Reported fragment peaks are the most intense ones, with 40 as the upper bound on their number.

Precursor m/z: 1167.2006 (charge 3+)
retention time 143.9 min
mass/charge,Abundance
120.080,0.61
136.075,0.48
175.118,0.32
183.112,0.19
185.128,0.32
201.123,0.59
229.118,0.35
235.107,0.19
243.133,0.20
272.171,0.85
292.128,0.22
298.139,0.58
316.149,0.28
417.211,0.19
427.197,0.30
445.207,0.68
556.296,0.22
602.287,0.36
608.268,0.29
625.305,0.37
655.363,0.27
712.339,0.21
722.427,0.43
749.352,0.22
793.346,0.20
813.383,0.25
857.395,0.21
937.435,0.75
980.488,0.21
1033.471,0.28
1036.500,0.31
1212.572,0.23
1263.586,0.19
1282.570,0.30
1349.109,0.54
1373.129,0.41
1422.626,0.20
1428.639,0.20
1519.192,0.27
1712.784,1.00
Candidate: EVSFYQGYTSPYQHVPGYIDMVSTFGSGEPR picked at isotope +1
Chance of being right: 0.90
Mods: none
Theoretical neutral mass: 3497.5874 Da
Share of listed intensity explained: 71%
Bonds covered: 13 of 30
Order not shown by the fragments: E1-V2, F4-Q6, G7-T9, S10-Y12, Q13-V15, P16-I19, D20-M21, S23-T24, G26-E29
Explained peaks: imm. F at 120.080, imm. Y at 136.075, y1 at 175.118, a2 at 201.123, b2 at 229.118, int SF at 235.107, y2 at 272.171, int YQ at 292.128, b3-H2O at 298.139, b3 at 316.149, int VPGY at 417.211, b4-H2O at 445.207, y6 at 602.287, b5-H2O at 608.268, int PYQHV at 625.305, y7 at 749.352, b7-H2O at 793.346, y9 at 937.435, y10 at 1036.500, y22 2+ at 1212.572, y12 at 1282.570, y25 2+ at 1373.129, b12 at 1422.626, y26-NH3 2+ at 1428.639, y16 at 1712.784

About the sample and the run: organism=Homo sapiens. Conditions of this sample: method: strong cation exchange fractionation; extract: strong cation exchange peptide fraction; fraction: SCX fraction X. Digestion protease: trypsin. Dissociation method: HCD.